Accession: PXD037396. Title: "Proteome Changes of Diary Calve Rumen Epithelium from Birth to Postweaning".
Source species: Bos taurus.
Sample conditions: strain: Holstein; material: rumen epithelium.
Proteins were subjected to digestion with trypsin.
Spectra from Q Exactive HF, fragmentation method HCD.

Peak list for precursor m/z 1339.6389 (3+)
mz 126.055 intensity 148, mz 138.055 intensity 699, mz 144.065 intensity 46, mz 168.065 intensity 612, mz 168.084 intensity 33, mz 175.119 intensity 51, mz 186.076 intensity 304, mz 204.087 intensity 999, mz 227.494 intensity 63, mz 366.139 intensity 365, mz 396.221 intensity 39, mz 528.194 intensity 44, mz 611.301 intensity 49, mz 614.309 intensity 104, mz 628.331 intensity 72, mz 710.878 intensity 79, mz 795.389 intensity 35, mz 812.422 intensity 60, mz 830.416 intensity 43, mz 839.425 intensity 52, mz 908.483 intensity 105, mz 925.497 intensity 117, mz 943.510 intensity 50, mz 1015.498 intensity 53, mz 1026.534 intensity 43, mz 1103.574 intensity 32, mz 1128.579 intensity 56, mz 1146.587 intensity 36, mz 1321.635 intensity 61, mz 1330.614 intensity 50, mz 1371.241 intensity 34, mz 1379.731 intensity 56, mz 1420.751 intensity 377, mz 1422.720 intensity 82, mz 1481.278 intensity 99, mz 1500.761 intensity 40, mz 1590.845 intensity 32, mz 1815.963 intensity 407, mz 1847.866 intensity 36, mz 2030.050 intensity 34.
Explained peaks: 1026.534: y9 | 1420.751: y13 | 710.878: y13 2+ | 1590.845: y15 | 1815.963: y17 | 908.483: y17 2+ | 628.331: b6 | 830.416: b8 | 943.510: b9 | 611.301: b6-NH3 | 812.422: b8-H2O | 925.497: b9-H2O | 138.055: HexNAc fragment | 144.065: HexNAc fragment | 168.065: HexNAc-2H2O | 186.076: HexNAc-H2O | 204.087: HexNAc | 366.139: HexHexNAc | 528.194: Hex2HexNAc | 1379.731: Y0 2+ | 1481.278: Y1 2+ | 396.221: internal-IPQG
Peptide candidates:
- IADTN[Glycan:HexNAc3Hex4]ITTIPQGLPPSLTELHLDGNK with an M+1 precursor [0.90]
Theoretical neutral mass: 4014.9043 Da; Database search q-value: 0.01; Organism: Bos taurus